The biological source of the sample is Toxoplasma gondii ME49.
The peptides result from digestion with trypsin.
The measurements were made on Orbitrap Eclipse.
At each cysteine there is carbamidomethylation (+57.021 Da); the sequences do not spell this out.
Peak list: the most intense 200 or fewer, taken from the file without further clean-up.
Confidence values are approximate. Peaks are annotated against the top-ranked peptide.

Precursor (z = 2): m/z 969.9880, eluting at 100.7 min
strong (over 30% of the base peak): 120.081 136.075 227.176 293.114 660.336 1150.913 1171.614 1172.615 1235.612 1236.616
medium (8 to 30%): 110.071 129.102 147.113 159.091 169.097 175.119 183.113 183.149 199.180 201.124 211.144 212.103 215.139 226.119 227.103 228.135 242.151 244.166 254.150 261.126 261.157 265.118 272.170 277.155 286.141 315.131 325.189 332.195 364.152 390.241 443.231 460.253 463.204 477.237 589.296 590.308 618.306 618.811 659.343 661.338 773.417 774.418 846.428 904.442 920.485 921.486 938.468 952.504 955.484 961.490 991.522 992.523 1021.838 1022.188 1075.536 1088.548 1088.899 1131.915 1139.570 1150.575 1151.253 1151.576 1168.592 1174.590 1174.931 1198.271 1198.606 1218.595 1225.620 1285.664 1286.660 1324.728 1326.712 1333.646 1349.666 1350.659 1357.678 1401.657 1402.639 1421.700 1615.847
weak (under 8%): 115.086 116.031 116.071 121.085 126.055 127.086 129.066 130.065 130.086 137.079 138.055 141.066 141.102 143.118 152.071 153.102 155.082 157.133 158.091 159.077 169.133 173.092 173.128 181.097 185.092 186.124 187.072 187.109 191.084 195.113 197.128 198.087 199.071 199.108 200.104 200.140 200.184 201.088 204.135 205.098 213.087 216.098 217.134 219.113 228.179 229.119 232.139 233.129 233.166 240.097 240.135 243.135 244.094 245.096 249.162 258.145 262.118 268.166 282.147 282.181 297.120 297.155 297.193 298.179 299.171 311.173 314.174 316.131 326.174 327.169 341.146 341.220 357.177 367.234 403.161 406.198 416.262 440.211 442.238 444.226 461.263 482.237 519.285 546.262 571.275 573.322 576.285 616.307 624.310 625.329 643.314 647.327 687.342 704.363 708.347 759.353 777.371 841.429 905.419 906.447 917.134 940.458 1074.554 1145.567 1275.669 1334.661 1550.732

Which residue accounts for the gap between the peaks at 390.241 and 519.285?
For a gap of 129.044, the match is glutamate (E), with residue mass 129.043.

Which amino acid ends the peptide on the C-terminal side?
Lysine, i.e. K.

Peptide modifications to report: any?
Affirmative: oxidation on M8.

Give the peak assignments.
{"120.081": "imm. F", "121.085": "imm. F isotope", "129.102": "y1-H2O", "130.086": "y1-NH3", "136.075": "imm. Y", "137.079": "imm. Y isotope", "147.113": "y1", "186.124": "y2-H2O", "187.109": "y2-NH3", "199.180": "a2", "200.184": "a2 isotope", "204.135": "y2", "227.176": "b2", "228.179": "b2 isotope", "261.157": "y3", "297.120": "int(EAN-H2O)", "314.174": "int(LAE)", "315.131": "int(EAN)", "316.131": "int(PM[Oxidation]A)", "332.195": "y4", "364.152": "int(YEA)", "390.241": "b3", "406.198": "int(LYE)", "443.231": "y5-NH3", "460.253": "y5", "463.204": "int(PM[Oxidation]AF)", "477.237": "int(LYEA)", "519.285": "b4", "571.275": "y6-H2O", "576.285": "int(PM[Oxidation]AFL)", "589.296": "y6", "618.306": "y12²⁺", "643.314": "y7-NH3", "647.327": "int(PM[Oxidation]AFLA)", "660.336": "y7", "661.338": "y7 isotope", "687.342": "b6-NH3", "704.363": "b6", "773.417": "y8", "774.418": "y8 isotope", "904.442": "y17-H2O²⁺", "920.485": "y9", "921.486": "y9 isotope", "955.484": "b9-CH4SO", "991.522": "y10", "1074.554": "y11-CH4SO", "1171.614": "y12-CH4SO", "1218.595": "y12-NH3", "1235.612": "y12", "1236.616": "y12 isotope", "1285.664": "y13-CH4SO", "1286.660": "y13-CH4SO isotope", "1333.646": "b12-NH3", "1349.666": "y13", "1350.659": "b12"}

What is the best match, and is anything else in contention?
LLYEANPM[Oxidation]AFLAEQAGGK (confidence 0.99)

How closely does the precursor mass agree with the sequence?
Expected m/z 969.9851; deviation +3.0 ppm.

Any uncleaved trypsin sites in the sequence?
It has none.

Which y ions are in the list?
y1, y2, y3, y4, y5, y6, y7, y8, y9, y10, y12 and y13.

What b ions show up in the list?
b2, b3, b4, b6 and b12.